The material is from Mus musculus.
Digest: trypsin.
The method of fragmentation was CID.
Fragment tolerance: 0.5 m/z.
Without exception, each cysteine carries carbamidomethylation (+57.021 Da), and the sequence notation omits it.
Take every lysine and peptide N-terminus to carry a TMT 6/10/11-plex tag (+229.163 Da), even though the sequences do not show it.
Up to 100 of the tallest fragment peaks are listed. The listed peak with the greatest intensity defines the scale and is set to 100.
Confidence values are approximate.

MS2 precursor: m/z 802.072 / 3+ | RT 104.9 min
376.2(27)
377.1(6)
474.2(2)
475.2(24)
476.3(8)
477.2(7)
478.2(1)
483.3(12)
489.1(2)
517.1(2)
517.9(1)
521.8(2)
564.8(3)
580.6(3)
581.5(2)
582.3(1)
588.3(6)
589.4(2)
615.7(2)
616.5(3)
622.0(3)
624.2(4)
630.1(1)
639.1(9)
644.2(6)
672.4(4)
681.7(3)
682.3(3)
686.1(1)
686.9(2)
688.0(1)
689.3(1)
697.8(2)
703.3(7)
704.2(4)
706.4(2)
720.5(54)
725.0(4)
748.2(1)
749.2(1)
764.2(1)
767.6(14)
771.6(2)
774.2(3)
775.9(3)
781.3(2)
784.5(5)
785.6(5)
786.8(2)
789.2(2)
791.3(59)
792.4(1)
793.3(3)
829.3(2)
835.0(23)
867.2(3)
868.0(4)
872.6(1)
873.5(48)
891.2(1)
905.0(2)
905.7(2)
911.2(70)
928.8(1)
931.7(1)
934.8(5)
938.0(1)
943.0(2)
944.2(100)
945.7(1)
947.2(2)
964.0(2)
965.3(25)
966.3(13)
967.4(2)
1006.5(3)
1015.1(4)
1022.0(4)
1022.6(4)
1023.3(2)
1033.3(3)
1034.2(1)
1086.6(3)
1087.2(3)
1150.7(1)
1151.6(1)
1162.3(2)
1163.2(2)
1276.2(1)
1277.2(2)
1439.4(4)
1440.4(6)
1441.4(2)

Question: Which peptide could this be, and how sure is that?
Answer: AFWNWVENYPDEFTK
Match confidence: 99%

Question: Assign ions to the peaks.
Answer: y1 at 376.2, y1 isotope at 377.1, y6++ at 483.3, y7++ at 564.8, y8++ at 622.0, y3 at 624.2, b8++ at 639.1, b9++ at 720.5, y6 at 965.3, y6 isotope at 966.3, b14++ at 1015.1

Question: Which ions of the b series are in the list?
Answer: b8, b9 and b14.

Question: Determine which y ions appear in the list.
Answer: y1, y3, y6, y7 and y8.

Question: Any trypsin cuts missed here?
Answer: No missed cleavages.